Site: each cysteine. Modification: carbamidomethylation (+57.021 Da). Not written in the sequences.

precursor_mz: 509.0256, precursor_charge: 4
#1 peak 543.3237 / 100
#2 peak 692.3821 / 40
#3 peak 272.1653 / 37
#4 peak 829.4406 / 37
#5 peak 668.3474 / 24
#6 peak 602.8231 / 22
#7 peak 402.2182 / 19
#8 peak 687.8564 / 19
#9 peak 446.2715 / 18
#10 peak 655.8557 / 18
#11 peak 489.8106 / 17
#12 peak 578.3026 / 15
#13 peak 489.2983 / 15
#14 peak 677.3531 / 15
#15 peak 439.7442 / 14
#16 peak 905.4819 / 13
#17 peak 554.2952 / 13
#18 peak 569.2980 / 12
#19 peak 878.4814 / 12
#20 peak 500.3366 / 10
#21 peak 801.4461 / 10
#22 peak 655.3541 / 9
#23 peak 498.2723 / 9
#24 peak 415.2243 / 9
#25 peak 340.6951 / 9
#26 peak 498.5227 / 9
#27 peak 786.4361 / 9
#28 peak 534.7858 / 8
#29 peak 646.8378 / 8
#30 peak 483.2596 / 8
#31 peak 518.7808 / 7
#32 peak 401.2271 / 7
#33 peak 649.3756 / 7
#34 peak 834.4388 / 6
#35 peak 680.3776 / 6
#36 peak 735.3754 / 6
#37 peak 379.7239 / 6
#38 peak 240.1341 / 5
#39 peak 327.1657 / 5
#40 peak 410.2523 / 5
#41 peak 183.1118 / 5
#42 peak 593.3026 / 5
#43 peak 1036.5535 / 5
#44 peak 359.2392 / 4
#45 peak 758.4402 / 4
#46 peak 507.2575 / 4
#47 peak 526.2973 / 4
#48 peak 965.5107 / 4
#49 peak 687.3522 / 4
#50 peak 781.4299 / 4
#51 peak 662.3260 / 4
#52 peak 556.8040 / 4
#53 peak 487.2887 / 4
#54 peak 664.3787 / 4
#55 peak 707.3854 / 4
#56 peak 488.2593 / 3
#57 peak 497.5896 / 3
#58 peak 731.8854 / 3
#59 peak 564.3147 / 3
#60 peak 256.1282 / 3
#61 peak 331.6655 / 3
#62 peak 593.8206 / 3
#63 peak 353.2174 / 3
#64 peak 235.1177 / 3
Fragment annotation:
359.24: y3+ +AIR
446.27: y4+ +S
543.32: y5+ +P
272.17: y5++
680.38: y6+ +H
340.70: y6++
781.43: y7+ +T
878.48: y8+ +P
439.74: y8++
965.51: y9+ +S
483.26: y9++
1036.55: y10+ +A
518.78: y10++
554.30: y11++ +A
602.82: y12++ +P
402.22: y12+++
735.38: y14++ +QH
410.25: b3+ +[Carbamyl]-PIR
692.38: b6+ +PGQ
829.44: b7+ +H
415.22: b7++
534.79: b10++ +PAA
578.30: b11++ +S
677.35: b13++ +PT
497.59: b14+++ +H
526.30: y5-NH3+
593.82: y12-H2O++
569.30: b11-H2O++
668.35: b13-H2O++
801.45: a7+
235.12: int. HP
240.13: int. PAA
256.13: int. ASP
327.17: int. PAAS
Shortlist:
1) [Carbamyl]-PIRPGQHPAASPTHPSAIR 99%
Modified residues: carbamylation on the N-terminus
Elemental formula: C88H141N31O25
Intensity explained: 69%
Cleavages seen: 13 of 18
Observed mass: 2032.073 Da
Stretches of unproven order: P1-R3, P4-G5, A17-R19

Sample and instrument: Organism(s): Homo sapiens. Experimental condition: strain: BT-474; material: cultured breast cancer cells; extract: full proteome, hydrophilic strong anion exchange fractionation; fraction: 1. Peptides were generated by digestion with trypsin. The data were collected using HCD fragmentation.